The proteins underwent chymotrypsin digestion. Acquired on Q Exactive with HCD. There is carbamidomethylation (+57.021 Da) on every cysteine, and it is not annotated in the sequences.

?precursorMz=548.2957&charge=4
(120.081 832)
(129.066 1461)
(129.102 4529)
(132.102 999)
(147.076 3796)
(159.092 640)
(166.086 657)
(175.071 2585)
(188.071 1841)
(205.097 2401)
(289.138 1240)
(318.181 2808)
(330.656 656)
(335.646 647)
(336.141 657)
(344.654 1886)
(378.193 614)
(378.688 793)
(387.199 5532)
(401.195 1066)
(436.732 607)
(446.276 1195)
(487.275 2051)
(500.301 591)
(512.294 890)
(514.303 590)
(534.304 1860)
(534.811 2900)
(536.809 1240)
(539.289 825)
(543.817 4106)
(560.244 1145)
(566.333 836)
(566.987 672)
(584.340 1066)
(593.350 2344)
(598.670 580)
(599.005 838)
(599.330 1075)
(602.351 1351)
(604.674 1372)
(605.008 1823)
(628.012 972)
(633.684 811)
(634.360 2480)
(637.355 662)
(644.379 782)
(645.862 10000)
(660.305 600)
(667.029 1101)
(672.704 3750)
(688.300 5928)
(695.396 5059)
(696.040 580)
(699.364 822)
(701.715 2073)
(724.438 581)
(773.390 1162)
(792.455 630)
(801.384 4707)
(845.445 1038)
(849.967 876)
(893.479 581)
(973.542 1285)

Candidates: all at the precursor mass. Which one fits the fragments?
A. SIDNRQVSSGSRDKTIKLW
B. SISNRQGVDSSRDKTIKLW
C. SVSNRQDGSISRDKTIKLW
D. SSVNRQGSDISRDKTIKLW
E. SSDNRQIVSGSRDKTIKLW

Answer: E

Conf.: confident
Labelled peaks:
a2	147.076
W immonium	159.092
b2	175.071
y1	205.097
y2	318.181
b6-H2O(2+)	335.646
b6-NH3(2+)	336.141
b6(2+)	344.654
b7(2+)	401.195
y3	446.276
internal NRQI	512.294
b5	560.244
y10(2+)	602.351
y16(3+)	634.360
y11(2+)	645.862
a6	660.305
y17(3+)	672.704
b6	688.300
y12(2+)	695.396
y18(3+)	701.715
a7	773.390
b7	801.384